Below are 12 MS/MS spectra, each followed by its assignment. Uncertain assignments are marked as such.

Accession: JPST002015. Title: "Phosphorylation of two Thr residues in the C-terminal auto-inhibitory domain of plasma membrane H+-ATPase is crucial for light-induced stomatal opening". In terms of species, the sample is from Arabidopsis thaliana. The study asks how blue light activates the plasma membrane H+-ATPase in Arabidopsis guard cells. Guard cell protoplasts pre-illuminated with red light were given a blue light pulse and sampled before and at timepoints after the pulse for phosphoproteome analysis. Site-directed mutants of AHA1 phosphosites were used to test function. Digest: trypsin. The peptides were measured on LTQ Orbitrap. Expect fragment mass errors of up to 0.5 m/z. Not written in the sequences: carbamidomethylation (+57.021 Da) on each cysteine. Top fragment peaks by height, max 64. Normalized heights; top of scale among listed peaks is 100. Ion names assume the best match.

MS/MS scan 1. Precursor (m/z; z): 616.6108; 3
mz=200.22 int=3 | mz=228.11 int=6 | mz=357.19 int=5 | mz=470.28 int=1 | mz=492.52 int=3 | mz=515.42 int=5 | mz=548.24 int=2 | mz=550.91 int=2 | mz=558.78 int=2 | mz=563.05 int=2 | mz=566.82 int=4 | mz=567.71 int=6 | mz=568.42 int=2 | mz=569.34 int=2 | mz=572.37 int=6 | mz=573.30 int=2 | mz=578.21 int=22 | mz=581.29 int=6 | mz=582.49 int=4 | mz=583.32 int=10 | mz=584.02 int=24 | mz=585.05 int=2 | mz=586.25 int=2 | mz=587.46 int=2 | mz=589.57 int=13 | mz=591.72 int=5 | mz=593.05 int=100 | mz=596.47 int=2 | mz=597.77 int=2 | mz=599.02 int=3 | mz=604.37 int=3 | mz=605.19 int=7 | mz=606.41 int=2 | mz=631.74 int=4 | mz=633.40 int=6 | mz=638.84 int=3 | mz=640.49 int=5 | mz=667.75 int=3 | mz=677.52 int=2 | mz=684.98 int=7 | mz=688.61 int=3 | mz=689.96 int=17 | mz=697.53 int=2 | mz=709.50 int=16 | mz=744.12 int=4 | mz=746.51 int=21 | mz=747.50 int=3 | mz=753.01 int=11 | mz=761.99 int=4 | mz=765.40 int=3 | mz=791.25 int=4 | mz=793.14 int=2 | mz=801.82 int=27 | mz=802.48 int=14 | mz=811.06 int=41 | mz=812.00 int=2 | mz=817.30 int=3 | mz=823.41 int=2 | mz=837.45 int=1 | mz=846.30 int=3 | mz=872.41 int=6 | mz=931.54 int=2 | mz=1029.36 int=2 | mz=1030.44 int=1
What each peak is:
mz,ion
200.22,a2
228.11,b2
357.19,b3
583.32,y10^2+
584.02,prec-H3PO4^3+
689.96,y12^2+
709.50,y6-H2O
746.51,y13^2+
761.99,y14-H3PO4^2+
801.82,y14-H2O^2+
802.48,b15-H3PO4^2+ or y14-NH3^2+
811.06,y14^2+
Putative peptide: NLEIVNSSS[Phospho]PSS[Phospho]PTKK, probability 20% / NLEIVNS[Phospho]SS[Phospho]PSSPTKK, probability 15% / NLEIVNSS[Phospho]S[Phospho]PSSPTKK, probability 10% / NLEIVNSSS[Phospho]PS[Phospho]SPTKK, probability 5%
The doubt is over which residue is modified.

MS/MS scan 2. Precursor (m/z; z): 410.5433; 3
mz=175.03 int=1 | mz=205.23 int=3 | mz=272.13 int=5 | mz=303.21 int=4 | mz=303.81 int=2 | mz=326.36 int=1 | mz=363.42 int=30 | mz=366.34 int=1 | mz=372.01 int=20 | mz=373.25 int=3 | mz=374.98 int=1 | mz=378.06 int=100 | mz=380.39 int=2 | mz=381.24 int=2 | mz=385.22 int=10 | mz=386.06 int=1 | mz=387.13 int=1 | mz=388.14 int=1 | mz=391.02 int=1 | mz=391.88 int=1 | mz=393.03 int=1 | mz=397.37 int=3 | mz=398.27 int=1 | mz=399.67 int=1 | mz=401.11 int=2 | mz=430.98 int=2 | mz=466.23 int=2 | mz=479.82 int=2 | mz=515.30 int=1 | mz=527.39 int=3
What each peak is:
mz,ion
205.23,y3^2+
272.13,y2
303.21,y5^2+
378.06,prec-H3PO4^3+
527.39,b5-H3PO4
Putative peptide: SLRTS[Phospho]PVHPR, probability 85% / SLRT[Phospho]SPVHPR, probability 10%
The doubt is over which residue is modified.
Modified residues: phosphorylation on S5; Calculated monoisotopic mass: 1228.6078 Da; Mass error: +0.2 ppm

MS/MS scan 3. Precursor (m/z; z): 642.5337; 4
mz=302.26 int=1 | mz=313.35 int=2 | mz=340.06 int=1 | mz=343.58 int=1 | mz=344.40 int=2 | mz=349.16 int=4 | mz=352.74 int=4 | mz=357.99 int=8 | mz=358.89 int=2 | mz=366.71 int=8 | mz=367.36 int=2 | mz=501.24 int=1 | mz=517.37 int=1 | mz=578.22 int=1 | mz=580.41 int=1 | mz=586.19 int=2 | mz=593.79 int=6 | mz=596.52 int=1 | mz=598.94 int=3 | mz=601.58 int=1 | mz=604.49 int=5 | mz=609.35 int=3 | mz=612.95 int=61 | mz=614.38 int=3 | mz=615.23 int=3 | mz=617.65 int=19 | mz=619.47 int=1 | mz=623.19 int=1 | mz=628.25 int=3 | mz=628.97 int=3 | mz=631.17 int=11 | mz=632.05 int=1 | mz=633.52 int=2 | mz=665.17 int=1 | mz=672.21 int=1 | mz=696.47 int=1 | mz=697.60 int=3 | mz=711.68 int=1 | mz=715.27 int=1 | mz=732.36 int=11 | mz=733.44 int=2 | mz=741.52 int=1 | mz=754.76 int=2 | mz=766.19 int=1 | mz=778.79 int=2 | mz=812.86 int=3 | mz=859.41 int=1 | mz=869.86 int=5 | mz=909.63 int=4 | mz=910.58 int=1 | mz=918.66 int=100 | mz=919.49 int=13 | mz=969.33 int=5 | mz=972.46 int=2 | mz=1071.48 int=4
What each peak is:
mz,ion
366.71,b7^2+
598.94,y11-H3PO4^2+
612.95,y16^3+
628.25,b12-H2O^2+
631.17,b6
632.05,b6 iso1
732.36,b7
733.44,b7 iso1
754.76,y13^2+
918.66,y16^2+
Putative peptide: SKDSNVTPDDDVSGMRS[Phospho]PSAFFK, probability 60% / SKDSNVTPDDDVSGMRSPS[Phospho]AFFK, probability 15% / SKDSNVTPDDDVS[Phospho]GMRSPSAFFK, probability 15%
The doubt is over which residue is modified.

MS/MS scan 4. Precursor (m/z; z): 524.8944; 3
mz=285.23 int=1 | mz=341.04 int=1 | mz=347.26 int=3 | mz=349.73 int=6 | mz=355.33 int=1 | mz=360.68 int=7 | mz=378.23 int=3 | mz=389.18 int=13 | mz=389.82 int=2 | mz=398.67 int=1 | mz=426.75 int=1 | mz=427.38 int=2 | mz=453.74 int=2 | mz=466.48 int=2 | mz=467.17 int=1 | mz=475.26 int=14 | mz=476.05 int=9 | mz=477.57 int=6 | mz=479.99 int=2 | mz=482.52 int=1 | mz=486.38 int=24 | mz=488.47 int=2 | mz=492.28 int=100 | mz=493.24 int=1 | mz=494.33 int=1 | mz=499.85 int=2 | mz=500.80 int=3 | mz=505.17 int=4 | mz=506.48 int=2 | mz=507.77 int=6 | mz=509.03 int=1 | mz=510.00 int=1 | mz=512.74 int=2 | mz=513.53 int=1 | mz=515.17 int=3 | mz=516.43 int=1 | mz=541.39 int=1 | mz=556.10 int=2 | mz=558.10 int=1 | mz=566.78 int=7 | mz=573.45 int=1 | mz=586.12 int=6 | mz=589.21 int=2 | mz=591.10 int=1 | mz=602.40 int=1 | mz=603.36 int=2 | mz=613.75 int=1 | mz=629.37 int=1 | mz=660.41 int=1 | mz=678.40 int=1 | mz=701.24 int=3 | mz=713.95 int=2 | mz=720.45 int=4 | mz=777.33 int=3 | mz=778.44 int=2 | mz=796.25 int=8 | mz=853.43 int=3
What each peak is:
mz,ion
347.26,y3
349.73,b6-H3PO4^2+
360.68,y6^2+
378.23,b7-H3PO4^2+
389.18,y7^2+
488.47,y9-H3PO4^2+
492.28,prec-H3PO4^3+
720.45,y6
777.33,y7
778.44,y7 iso1
796.25,b6
853.43,b7
Putative peptide: RQNTS[Phospho]EGPEFEAK, probability 60% / RQNT[Phospho]SEGPEFEAK, probability 40%
The doubt is over which residue is modified.

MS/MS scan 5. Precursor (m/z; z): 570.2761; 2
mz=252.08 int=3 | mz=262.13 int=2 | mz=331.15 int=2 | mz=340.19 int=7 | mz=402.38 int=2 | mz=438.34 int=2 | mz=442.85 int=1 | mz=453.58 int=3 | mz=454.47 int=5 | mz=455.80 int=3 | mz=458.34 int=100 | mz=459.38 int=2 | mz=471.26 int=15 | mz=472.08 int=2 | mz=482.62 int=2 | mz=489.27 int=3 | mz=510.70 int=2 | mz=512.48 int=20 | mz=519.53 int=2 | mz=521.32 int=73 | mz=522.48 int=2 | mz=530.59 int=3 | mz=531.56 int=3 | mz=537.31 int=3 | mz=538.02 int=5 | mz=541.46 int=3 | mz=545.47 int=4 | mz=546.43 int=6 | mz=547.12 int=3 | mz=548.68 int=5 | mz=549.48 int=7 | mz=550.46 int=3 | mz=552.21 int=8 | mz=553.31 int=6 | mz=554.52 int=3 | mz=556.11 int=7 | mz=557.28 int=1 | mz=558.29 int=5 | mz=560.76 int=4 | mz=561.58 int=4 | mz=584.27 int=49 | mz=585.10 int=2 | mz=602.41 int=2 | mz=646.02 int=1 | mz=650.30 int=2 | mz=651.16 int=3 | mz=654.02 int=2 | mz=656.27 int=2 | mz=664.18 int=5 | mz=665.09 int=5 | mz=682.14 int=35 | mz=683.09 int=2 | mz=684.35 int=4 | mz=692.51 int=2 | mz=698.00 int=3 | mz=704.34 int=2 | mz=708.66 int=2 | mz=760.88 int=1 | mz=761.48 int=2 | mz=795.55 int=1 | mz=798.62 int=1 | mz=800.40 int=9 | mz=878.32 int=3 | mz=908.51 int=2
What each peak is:
mz,ion
262.13,y2
458.34,y4
459.38,y4 iso1
471.26,b5-H3PO4
472.08,b5-H3PO4 iso1
521.32,prec-H3PO4^2+
552.21,b5-NH3
584.27,b6-H3PO4
585.10,b6-H3PO4 iso1
664.18,b6-H2O
665.09,b6-NH3
682.14,b6
683.09,b6 iso1
684.35,y6
878.32,b8
Putative peptide: S[Phospho]SSNLIPVSR, probability 60% / SS[Phospho]SNLIPVSR, probability 30%
The doubt is over which residue is modified.

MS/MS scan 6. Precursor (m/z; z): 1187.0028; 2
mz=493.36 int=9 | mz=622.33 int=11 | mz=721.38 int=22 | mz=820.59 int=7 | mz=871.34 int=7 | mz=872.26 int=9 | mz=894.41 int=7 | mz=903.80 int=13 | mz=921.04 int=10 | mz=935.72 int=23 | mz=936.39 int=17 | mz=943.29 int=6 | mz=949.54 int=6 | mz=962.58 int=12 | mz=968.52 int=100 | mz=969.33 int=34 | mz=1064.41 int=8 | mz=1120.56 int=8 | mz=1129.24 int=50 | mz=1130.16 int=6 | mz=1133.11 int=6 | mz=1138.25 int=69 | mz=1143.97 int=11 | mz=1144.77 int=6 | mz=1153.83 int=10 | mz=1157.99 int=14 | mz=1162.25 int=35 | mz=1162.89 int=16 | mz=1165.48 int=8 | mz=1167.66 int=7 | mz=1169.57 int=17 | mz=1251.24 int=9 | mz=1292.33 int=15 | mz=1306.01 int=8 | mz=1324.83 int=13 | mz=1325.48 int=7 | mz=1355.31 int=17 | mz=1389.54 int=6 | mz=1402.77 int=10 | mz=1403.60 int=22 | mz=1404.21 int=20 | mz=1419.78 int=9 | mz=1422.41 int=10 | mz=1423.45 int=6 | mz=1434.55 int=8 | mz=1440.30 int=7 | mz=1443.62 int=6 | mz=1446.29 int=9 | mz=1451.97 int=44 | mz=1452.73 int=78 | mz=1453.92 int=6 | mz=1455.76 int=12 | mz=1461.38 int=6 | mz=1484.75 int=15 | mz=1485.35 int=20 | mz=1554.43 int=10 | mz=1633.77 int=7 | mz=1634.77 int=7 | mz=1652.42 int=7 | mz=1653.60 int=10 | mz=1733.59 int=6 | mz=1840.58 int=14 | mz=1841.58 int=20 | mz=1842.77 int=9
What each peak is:
mz,ion
493.36,y5 or b4-H2O
622.33,y6
721.38,y7
820.59,y8
894.41,b8-H2O
949.54,y9
1064.41,y10
1138.25,prec-H3PO4^2+
1165.48,y11
1292.33,b11-NH3
1434.55,y14-H3PO4
1443.62,y13-H2O
1455.76,b13-H3PO4
1633.77,y15
1652.42,b14
1653.60,b15-H3PO4
1733.59,b15-H2O
Putative peptide: VFTYDNTAS[Phospho]ETDEVVETSTGK, probability 70% / VFT[Phospho]YDNTASETDEVVETSTGK, probability 15% / VFTYDNT[Phospho]ASETDEVVETSTGK, probability 10%
The doubt is over which residue is modified.
Protein match: Zinc finger CCCH domain-containing protein 33 (ZFN1, Q8GXX7); Protein's organism: Arabidopsis thaliana

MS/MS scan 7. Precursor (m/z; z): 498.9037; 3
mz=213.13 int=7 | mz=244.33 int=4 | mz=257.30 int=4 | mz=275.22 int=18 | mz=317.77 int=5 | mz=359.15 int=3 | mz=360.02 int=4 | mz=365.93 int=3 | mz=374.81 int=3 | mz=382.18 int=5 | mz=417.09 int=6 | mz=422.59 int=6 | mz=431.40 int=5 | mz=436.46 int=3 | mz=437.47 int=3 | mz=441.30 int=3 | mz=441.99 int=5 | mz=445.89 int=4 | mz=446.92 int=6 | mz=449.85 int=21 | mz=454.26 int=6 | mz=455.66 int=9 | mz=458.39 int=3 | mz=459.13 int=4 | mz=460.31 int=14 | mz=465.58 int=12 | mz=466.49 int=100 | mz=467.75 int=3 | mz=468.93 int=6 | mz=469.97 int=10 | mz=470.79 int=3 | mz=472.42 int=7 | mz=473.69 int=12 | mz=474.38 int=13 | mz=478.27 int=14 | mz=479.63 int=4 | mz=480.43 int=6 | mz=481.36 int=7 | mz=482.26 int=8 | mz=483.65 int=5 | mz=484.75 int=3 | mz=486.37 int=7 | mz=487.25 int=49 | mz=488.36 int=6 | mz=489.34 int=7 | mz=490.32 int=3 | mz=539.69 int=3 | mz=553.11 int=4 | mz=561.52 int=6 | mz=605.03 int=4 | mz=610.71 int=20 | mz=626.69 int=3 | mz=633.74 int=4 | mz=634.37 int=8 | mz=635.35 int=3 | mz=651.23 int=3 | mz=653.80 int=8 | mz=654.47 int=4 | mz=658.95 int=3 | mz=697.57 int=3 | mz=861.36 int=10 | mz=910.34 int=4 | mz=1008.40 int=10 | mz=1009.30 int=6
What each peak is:
mz,ion
275.22,y2
382.18,b8-H3PO4^2+
455.66,b9-H3PO4^2+
458.39,y8^2+
466.49,prec-H3PO4^3+
482.26,b5-H3PO4
487.25,y4
488.36,y4 iso1
610.71,b11^2+
634.37,y5
635.35,y5 iso1
651.23,b6
653.80,y11^2+
861.36,b8
1008.40,b9
1009.30,b9 iso1
Putative peptide: TSS[Phospho]HSAPLFPDKK, probability 65% / TSSHS[Phospho]APLFPDKK, probability 30%
The doubt is over which residue is modified.

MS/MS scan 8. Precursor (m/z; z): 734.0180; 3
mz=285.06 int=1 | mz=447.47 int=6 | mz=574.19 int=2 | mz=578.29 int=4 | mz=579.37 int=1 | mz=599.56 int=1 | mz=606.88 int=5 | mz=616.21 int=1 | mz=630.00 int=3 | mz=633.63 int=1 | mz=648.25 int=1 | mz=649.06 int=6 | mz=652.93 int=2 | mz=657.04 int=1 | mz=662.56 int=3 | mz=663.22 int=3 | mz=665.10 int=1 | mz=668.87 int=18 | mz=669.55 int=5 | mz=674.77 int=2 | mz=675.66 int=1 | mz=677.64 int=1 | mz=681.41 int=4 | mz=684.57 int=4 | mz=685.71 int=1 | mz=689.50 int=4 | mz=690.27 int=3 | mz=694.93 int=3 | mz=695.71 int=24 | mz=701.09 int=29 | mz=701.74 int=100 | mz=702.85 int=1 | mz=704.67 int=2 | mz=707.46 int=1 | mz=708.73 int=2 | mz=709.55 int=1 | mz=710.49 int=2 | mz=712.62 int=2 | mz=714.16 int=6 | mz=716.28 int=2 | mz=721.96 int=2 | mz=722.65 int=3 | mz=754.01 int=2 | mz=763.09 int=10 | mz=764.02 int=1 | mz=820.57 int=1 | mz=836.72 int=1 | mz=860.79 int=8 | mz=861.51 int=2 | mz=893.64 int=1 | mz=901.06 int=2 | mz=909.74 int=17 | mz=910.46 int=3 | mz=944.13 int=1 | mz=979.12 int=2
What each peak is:
mz,ion
447.47,y8^2+
578.29,b7-H3PO4
579.37,b7-H3PO4 iso1
606.88,y16^3+
662.56,y17^3+
701.74,prec-H3PO4^3+
763.09,y13^2+
909.74,y16^2+
Putative peptide: ASGS[Phospho]PPVPVMHS[Phospho]PPRPVTVK, probability 80% / AS[Phospho]GSPPVPVMHS[Phospho]PPRPVTVK, probability 10%
The doubt is over which residue is modified.

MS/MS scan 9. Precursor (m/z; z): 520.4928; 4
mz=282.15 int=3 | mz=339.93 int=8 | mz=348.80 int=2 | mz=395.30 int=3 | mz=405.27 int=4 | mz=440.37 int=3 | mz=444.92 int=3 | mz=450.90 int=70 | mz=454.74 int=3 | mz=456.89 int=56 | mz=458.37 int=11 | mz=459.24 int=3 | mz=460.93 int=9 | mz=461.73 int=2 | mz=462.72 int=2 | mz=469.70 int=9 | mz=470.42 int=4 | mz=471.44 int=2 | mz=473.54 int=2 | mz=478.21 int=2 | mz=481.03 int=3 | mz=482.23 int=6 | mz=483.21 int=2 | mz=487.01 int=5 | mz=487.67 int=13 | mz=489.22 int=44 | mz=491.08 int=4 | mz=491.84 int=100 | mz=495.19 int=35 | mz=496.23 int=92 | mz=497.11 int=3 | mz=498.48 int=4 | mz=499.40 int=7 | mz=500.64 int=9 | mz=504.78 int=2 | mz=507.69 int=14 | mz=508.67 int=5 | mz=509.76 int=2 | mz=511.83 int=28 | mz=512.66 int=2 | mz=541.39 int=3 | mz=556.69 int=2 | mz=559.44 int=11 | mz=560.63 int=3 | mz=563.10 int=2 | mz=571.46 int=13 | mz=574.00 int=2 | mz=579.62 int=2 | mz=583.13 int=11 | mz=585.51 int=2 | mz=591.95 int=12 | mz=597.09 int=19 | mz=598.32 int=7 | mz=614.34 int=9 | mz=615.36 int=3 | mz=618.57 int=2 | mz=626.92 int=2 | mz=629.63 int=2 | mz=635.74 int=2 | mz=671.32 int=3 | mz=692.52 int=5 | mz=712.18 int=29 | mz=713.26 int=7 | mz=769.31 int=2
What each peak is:
mz,ion
456.89,y12^3+
458.37,y4
459.24,y4 iso1
482.23,b4
483.21,b4 iso1
495.19,y13^3+
496.23,prec-H3PO4^4+
507.69,b13^3+
559.44,y5
560.63,y5 iso1
571.46,b10^2+
591.95,y10^2+
614.34,b6-H3PO4
615.36,b6-H3PO4 iso1
671.32,b7-H3PO4
712.18,b6 or b13-H3PO4^2+
769.31,b7
Putative peptide: ARS[Phospho]SDDGKEDIEHTGILR, probability 65% / ARSS[Phospho]DDGKEDIEHTGILR, probability 35%
The doubt is over which residue is modified.

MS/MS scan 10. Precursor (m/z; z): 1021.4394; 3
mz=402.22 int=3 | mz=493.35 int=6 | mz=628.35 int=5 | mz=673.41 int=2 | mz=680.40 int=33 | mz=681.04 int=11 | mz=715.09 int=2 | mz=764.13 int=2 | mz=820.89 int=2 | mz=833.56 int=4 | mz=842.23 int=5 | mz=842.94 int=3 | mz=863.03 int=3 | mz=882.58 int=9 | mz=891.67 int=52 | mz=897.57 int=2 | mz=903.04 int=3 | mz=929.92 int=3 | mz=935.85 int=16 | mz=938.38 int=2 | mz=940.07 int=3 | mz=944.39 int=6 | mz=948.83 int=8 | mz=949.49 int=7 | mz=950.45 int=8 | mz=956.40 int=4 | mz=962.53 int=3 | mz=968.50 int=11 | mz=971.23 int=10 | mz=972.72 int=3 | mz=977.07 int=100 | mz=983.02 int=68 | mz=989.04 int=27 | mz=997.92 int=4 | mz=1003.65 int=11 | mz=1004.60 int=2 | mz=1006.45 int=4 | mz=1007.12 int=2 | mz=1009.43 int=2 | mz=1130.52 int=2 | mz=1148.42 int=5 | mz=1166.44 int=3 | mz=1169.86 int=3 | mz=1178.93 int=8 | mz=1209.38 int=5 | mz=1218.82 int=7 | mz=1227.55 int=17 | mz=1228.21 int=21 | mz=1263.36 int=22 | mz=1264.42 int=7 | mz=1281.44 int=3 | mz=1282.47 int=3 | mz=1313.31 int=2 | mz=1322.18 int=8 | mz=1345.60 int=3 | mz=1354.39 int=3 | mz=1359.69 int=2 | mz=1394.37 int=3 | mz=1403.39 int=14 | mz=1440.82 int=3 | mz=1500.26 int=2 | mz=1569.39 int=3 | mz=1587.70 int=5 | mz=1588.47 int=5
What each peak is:
mz,ion
628.35,y6
680.40,y13^2+
715.09,y14-H3PO4^2+
764.13,y14^2+
863.03,y16^2+
882.58,y17-H2O^2+
891.67,y17^2+
935.85,b18-H3PO4^2+ or y26^3+
948.83,y18^2+
989.04,prec-H3PO4^3+
1006.45,y19^2+
1166.44,b10
1178.93,y22^2+ or y23-H3PO4^2+
1227.55,y23^2+
1263.36,b11-H2O
1281.44,b11
1282.47,b11 iso1
1359.69,y13
1403.39,y26^2+
Putative peptide: EKPSS[Phospho]PPTFDDGPTS[Phospho]PPASLHEPEPSAK, probability 70% / EKPS[Phospho]SPPTFDDGPTS[Phospho]PPASLHEPEPSAK, probability 25%
The doubt is over which residue is modified.

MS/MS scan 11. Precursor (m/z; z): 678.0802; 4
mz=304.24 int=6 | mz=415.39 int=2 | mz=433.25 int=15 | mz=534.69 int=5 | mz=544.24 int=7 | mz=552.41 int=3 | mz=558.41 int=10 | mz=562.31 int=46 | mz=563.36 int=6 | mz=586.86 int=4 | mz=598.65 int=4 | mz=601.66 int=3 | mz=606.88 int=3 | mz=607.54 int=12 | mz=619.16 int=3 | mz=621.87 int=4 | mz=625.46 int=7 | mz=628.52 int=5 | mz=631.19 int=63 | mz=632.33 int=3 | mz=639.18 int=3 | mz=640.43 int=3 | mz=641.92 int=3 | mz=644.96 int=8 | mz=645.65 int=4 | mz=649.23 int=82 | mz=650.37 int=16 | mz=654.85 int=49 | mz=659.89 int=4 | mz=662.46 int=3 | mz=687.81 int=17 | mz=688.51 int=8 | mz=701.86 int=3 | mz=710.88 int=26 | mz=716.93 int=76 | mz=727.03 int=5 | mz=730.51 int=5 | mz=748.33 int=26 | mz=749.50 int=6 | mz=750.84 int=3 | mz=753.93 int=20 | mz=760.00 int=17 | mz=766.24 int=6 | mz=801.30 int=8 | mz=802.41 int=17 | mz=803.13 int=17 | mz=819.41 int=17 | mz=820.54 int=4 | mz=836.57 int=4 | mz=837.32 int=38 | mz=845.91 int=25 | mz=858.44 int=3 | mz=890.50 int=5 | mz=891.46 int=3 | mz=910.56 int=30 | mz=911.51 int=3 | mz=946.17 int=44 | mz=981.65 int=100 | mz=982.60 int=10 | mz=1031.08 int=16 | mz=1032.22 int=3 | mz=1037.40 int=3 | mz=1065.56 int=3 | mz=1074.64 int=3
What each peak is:
mz,ion
304.24,y2
433.25,y3
544.24,y4-H2O
558.41,b16^3+
562.31,y4
563.36,y4 iso1
607.54,b17^3+
631.19,b18^3+
649.23,y5
650.37,y5 iso1
654.85,b19^3+
687.81,b20^3+
716.93,b14-H3PO4^2+ or b21^3+
748.33,y6
749.50,y6 iso1
760.00,b22^3+
801.30,b15^2+ or y7-H2O
802.41,y7-NH3
803.13,b23^3+
819.41,y7
820.54,y7 iso1
837.32,b16^2+
845.91,b24^3+
890.50,y8
910.56,b17^2+
946.17,b18^2+
981.65,b19^2+
1031.08,b20^2+
1074.64,b21^2+
Putative peptide: KRSAPTT[Phospho]PINQNAAAAFAAVSEEER, probability 60% / KRS[Phospho]APTTPINQNAAAAFAAVSEEER, probability 25% / KRSAPT[Phospho]TPINQNAAAAFAAVSEEER, probability 10%
The doubt is over which residue is modified.

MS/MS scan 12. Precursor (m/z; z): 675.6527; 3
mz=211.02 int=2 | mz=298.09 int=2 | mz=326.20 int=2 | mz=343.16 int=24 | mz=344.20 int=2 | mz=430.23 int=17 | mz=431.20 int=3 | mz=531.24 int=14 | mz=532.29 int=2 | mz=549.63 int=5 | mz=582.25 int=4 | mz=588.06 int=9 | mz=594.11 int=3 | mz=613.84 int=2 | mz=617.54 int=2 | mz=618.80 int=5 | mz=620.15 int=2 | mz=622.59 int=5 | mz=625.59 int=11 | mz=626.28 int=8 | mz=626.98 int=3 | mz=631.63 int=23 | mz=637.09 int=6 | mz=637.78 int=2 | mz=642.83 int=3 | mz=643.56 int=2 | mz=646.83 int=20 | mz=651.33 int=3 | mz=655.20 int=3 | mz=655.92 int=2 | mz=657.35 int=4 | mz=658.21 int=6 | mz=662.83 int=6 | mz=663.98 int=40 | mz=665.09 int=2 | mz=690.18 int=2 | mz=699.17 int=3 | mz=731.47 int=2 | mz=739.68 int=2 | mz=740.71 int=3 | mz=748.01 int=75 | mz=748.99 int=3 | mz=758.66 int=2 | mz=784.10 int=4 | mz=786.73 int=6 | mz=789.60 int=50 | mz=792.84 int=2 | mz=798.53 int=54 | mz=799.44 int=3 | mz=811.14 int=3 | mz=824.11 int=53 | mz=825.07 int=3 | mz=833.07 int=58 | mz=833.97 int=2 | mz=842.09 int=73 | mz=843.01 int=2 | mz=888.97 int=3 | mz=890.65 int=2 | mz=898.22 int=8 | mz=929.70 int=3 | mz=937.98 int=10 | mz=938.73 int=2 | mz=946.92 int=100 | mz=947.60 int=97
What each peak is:
mz,ion
343.16,y3
430.23,y4
431.20,y4 iso1
531.24,y5
532.29,y5 iso1
588.06,b16-H2O^3+
613.84,b11-H3PO4^2+
626.28,y6-H2O
631.63,b17^3+
662.83,b11^2+
748.01,b13^2+
789.60,b14-H2O^2+
792.84,b15-H3PO4^2+
798.53,b14^2+
833.07,b15-H2O^2+
842.09,b15^2+
898.22,b17-H3PO4^2+
937.98,b17-H2O^2+
946.92,b17^2+
Putative peptide: HQPLHS[Phospho]LSSQEGLTSPIN, probability 75% / HQPLHSLSS[Phospho]QEGLTSPIN, probability 10% / HQPLHSLS[Phospho]SQEGLTSPIN, probability 5%
The doubt is over which residue is modified.